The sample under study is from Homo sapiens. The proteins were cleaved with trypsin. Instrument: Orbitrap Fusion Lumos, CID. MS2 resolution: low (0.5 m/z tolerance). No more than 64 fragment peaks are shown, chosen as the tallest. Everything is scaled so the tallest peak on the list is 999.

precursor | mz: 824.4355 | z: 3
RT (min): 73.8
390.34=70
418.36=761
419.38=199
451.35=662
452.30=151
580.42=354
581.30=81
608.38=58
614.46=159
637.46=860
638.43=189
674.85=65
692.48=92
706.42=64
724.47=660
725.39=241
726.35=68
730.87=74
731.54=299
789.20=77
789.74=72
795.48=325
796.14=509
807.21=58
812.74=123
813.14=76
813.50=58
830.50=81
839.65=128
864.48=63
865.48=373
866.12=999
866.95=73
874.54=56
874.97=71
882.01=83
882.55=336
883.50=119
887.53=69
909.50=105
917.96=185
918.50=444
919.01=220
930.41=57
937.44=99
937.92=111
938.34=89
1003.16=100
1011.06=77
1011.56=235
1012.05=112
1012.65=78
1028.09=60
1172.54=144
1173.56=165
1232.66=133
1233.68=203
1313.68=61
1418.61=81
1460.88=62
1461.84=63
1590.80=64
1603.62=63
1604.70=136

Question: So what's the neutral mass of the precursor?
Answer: Using (m/z − 1.00728) × 3, the mass is 2470.285 Da.

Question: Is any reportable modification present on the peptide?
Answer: Yes, it is modified: a TMTpro tag on the N-terminus, carbamidomethylation on C7 and a TMTpro tag on K18.

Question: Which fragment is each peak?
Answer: [(451.35, "y1 +K[TMTpro]"), (580.42, "y2 +E"), (637.46, "y3 +G"), (724.47, "y4 +S"), (795.48, "y5 +A"), (882.55, "y6 +S"), (1011.56, "y7 +E"), (418.36, "b1 +[TMTpro]-L"), (614.46, "b3 +PV"), (1232.66, "b9"), (1460.88, "b11 +DL"), (730.87, "b11++"), (874.54, "b14++ +ESA"), (917.96, "b15++ +S"), (1011.06, "b17++ +GE"), (706.42, "y4-H2O"), (864.48, "y6-H2O"), (937.44, "b16-H2O++"), (390.34, "a1"), (865.48, "b14-H2O++ or y6-NH3"), (419.38, "b1 iso1"), (452.30, "y1 iso1"), (581.30, "y2 iso1"), (638.43, "y3 iso1"), (725.39, "y4 iso1"), (883.50, "y6 iso1"), (1461.84, "b11 iso1")]

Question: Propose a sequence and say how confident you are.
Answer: [TMTpro]-LPVGSQC[Carbamidomethyl]SVDLESASGEK[TMTpro]
Confidence in the match: very high